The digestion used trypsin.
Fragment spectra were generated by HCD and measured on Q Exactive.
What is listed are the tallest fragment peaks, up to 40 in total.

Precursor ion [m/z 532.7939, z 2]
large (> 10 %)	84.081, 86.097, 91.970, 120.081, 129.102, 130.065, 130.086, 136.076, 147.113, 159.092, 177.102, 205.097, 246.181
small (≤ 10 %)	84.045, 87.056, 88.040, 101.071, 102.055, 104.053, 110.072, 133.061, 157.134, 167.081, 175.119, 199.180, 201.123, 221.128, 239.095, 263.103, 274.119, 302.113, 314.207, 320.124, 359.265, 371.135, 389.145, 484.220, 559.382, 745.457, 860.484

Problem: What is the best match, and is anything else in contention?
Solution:
  GFDWSLLVK - almost certain, 99%

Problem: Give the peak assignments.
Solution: {"y1": 147.113, "y2": 246.181, "y3": 359.265, "y5": 559.382, "y6": 745.457, "y7": 860.484, "b2": 205.097, "b3": 320.124, "y1-H2O": 129.102, "y1-NH3": 130.086, "b3-H2O": 302.113, "a2": 177.102, "internal-SL": 201.123, "internal-FD": 263.103, "internal-WS": 274.119, "internal-SLL": 314.207, "internal-DWS-H2O": 371.135, "internal-DWS": 389.145, "K-NH3 immonium": 84.081, "L/I immonium": 86.097, "D immonium": 88.040, "F immonium": 120.081, "W immonium": 159.092}

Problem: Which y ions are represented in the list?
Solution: y1, y2, y3, y5, y6 and y7.

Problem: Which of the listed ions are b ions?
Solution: b2 and b3.